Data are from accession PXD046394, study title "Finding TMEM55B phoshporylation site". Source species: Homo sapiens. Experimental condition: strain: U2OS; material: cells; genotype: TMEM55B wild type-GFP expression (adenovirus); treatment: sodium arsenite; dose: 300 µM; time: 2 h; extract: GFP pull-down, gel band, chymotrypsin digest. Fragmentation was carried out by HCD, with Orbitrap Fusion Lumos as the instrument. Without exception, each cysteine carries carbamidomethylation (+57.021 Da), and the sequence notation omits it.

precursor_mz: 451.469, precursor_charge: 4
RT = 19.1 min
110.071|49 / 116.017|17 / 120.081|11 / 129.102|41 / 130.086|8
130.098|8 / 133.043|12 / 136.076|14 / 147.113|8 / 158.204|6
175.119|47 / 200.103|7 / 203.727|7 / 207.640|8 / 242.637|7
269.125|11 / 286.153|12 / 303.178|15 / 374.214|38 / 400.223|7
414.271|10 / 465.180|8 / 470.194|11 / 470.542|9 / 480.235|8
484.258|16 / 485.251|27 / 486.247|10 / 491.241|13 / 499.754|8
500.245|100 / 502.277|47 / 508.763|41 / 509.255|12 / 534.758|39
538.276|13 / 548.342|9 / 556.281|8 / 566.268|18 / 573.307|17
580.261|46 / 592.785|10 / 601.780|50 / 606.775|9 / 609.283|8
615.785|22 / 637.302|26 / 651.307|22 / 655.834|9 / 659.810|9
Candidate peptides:
* EREALREDCAAQAQR: 99%
Modified residues: only the fixed ones | Monoisotopic mass: 1801.8489 Da | Cleavages seen: 8 of 14 | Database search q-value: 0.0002 | From protein: Leucine zipper putative tumor suppressor 2 (LZTS2, Q9BRK4) | Species: Homo sapiens | Stretches of unproven order: E1-R2, E3-D8
Fragment matches:
110.071|49 (none) / 116.017|17 (none) / 120.081|11 (none) / 129.102|41 (none) / 130.086|8 (none)
130.098|8 (none) / 133.043|12 (Imm-C(cam)) / 136.076|14 (none) / 147.113|8 (none) / 158.204|6 (none)
175.119|47 (y1) / 200.103|7 (int(AQ)) / 203.727|7 (none) / 207.640|8 (none) / 242.637|7 (none)
269.125|11 (b2-NH3) / 286.153|12 (b2) / 303.178|15 (y2) / 374.214|38 (y3) / 400.223|7 (none)
414.271|10 (none) / 465.180|8 (none) / 470.194|11 (none) / 470.542|9 (none) / 480.235|8 (none)
484.258|16 (none) / 485.251|27 (y4-NH3) / 486.247|10 (none) / 491.241|13 (b8-H2O++) / 499.754|8 (none)
500.245|100 (b8++) / 502.277|47 (y4) / 508.763|41 (none) / 509.255|12 (none) / 534.758|39 (none)
538.276|13 (none) / 548.342|9 (none) / 556.281|8 (y5-NH3) / 566.268|18 (none) / 573.307|17 (y5)
580.261|46 (b9++) / 592.785|10 (none) / 601.780|50 (none) / 606.775|9 (b10-H2O++) / 609.283|8 (none)
615.785|22 (b10++) / 637.302|26 (none) / 651.307|22 (b11++) / 655.834|9 (none) / 659.810|9 (none)